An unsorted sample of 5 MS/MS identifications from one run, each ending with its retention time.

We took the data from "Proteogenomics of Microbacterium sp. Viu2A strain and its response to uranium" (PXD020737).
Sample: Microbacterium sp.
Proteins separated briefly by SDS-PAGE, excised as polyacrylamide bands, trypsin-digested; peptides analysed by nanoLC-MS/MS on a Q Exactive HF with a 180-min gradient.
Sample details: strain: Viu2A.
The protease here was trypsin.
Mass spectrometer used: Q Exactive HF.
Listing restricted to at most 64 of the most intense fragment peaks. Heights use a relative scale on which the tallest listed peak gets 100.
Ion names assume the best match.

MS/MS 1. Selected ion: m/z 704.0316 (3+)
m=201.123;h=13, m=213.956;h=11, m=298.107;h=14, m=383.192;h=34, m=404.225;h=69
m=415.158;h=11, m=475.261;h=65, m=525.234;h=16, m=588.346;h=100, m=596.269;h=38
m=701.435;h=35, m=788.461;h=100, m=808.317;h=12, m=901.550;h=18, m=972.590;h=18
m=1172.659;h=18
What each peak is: 404.225 (y4), 475.261 (y5), 588.346 (y6), 701.435 (y7), 788.461 (y8), 901.550 (y9), 972.590 (y10), 1172.659 (y12), 298.107 (b3), 525.234 (b5), 596.269 (b6), 808.317 (b8-NH3), 201.123 (int. IS), 415.158 (int. NAND)
Plausible peptides:
1. (-17.03)-QADLNANDIEAAISIIAGTAR (prob. 99%)
Recorded at 167.1 min

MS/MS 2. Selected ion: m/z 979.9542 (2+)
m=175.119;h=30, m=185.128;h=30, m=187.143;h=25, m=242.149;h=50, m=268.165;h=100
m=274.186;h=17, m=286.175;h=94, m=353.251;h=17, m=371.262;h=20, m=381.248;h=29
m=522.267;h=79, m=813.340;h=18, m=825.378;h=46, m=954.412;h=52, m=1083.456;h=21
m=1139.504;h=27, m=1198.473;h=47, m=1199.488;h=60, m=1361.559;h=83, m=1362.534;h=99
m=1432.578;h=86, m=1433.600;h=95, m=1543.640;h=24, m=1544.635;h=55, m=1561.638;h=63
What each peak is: 175.119 (y1), 522.267 (y4), 825.378 (y7), 954.412 (y8), 1083.456 (y9), 1198.473 (y10), 1361.559 (y11), 1432.578 (y12), 185.128 (b2), 286.175 (b3), 1543.640 (y13-NH3), 268.165 (b3-H2O), 381.248 (b4-H2O), 242.149 (int. IQ)
Plausible peptides:
1. LATIQAYDEETSDAFER (prob. 99%)
Recorded at 78.8 min

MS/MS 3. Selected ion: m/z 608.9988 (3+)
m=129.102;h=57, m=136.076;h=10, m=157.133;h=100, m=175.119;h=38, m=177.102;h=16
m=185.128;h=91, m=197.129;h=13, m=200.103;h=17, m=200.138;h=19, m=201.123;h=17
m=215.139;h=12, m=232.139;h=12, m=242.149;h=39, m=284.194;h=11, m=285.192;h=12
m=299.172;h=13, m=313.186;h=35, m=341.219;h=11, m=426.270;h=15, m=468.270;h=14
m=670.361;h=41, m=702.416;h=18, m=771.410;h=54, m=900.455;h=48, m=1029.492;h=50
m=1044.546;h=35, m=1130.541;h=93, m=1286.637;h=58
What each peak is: 175.119 (y1), 468.270 (y4), 670.361 (y6), 771.410 (y7), 900.455 (y8), 1029.492 (y9), 1130.541 (y10), 1286.637 (y12), 185.128 (b2), 313.186 (b4), 426.270 (b5), 157.133 (a2), 285.192 (a4), 200.103 (int. AAG), 201.123 (int. VT), 242.149 (int. AGL), 284.194 (int. GLI), 341.219 (int. GLIG)
Plausible peptides:
1. LAAGLIGVTEETTTGVHR (prob. 99%)
Recorded at 68.4 min

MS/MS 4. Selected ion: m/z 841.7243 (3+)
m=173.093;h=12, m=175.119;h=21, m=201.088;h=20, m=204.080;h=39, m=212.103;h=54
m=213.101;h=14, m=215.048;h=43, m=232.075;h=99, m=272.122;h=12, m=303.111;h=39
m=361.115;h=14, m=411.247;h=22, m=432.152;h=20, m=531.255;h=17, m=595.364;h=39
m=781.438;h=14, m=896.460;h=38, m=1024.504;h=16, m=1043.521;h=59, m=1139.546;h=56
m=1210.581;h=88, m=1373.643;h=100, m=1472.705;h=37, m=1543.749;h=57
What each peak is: 175.119 (y1), 411.247 (y3), 595.364 (y5), 781.438 (y7), 896.460 (y8), 1024.504 (y9), 1139.546 (y10), 1210.581 (y11), 1373.643 (y12), 1472.705 (y13), 1543.749 (y14), 232.075 (b2), 303.111 (b3), 432.152 (b4), 204.080 (a2), 173.093 (int. AE-CO), 201.088 (int. AE), 272.122 (int. AEA), 361.115 (int. C(+57.02)AE)
Plausible peptides:
1. AC(+57.02)AEAGYASVAVYADQDADALHVR (prob. 99%)
Recorded at 83.2 min

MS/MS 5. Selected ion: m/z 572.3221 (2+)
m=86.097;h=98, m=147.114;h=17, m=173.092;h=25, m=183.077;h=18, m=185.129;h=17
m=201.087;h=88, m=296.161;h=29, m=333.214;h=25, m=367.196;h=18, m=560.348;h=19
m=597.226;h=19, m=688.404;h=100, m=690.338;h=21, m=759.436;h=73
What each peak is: 147.114 (y1), 333.214 (y3), 560.348 (y6), 688.404 (y8), 759.436 (y9), 201.087 (b2), 183.077 (b2-H2O), 296.161 (b3-H2O), 367.196 (b4-H2O), 173.092 (a2), 185.129 (int. AL), 86.097 (immonium L/I)
Plausible peptides:
1. EALAAGAAGVVSK (prob. 99%)
Recorded at 43.4 min